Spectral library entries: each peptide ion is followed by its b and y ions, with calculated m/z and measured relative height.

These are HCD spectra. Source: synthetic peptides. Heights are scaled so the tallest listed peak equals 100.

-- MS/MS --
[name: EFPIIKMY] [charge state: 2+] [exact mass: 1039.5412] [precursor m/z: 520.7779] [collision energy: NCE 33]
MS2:
182.081, 17% y1; 277.118, 10% b2; 313.122, 10% y2; 382.722, 100% y6++
441.217, 33% y3; 456.257, 1% y7++; 554.301, 39% y4; 667.385, 19% y5
764.438, 32% y6; 859.475, 1% b7

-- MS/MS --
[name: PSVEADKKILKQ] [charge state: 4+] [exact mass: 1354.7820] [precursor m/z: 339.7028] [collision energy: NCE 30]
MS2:
147.076, 100% y1; 185.092, 67% b2; 275.171, 70% y2; 284.160, 60% b3
315.203, 5% y8+++; 379.268, 35% y6++; 388.255, 43% y3; 391.240, 2% y10+++
403.912, 8% b11+++; 413.203, 38% b4; 428.232, 8% b8++; 436.782, 20% y7++
472.300, 30% y8++; 484.240, 5% b5; 484.774, 5% b9++; 501.340, 15% y4
536.822, 48% y9++; 541.316, 2% b10++; 586.356, 5% y10++; 599.267, 10% b6
629.434, 27% y5; 757.529, 5% y6; 872.556, 2% y7

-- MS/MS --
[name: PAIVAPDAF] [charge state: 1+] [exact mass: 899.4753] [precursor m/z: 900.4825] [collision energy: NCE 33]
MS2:
166.086, 4% y1; 169.097, 81% b2; 237.123, 5% y2; 282.181, 100% b3
352.150, 4% y3; 381.250, 62% b4; 449.203, 71% y4; 452.287, 44% b5
520.240, 36% y5; 549.340, 2% b6; 619.309, 2% y6; 664.366, 4% b7
735.404, 4% b8

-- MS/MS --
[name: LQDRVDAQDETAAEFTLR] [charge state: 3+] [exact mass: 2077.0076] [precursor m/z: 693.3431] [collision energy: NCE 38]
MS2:
175.119, 98% y1; 242.150, 19% b2; 288.203, 10% y2; 357.177, 5% b3
389.251, 23% y3; 513.278, 16% b4; 521.252, 7% b9++; 536.319, 57% y4
665.362, 50% y5; 727.373, 67% b6; 736.399, 100% y6; 798.410, 38% b7
807.436, 56% y7; 908.484, 55% y8; 926.469, 33% b8; 1037.526, 17% y9
1041.496, 48% b9

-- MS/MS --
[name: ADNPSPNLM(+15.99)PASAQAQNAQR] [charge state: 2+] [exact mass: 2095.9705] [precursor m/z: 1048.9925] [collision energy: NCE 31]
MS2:
175.119, 6% y1; 187.071, 1% b2; 301.114, 9% b3; 303.178, 3% y2
374.215, 3% y3; 398.167, 3% b4; 485.199, 5% b5; 488.258, 6% y4
582.252, 1% b6; 616.316, 5% y5; 644.807, 1% y12++; 687.353, 9% y6
696.295, 1% b7; 806.897, 21% y15++; 809.379, 4% b8; 815.412, 7% y7
850.413, 2% y16++; 886.449, 9% y8; 898.939, 9% y17++; 956.414, 6% b9
973.481, 11% y9; 1044.518, 5% y10; 1141.571, 100% y11; 1288.606, 14% y12
1515.733, 2% y14; 1612.786, 10% y15; 1699.818, 2% y16

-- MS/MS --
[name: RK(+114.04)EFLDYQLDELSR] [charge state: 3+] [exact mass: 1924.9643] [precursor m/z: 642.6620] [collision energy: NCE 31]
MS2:
175.119, 6% y1; 262.151, 8% y2; 338.182, 2% b4++; 366.698, 2% y6++
375.235, 12% y3; 394.724, 4% b5++; 399.246, 1% b2; 430.727, 1% y7++
452.238, 14% b6++; 504.278, 27% y4; 512.259, 4% y8++; 528.289, 8% b3
533.769, 17% b7++; 597.799, 10% b8++; 619.305, 83% y5; 654.341, 3% b9++
675.357, 17% b4; 711.854, 2% b10++; 732.389, 100% y6; 788.441, 23% b5
860.447, 34% y7; 885.439, 3% y13++; 903.468, 68% b6; 1023.511, 13% y8
1066.532, 18% b7; 1138.537, 11% y9; 1194.590, 9% b8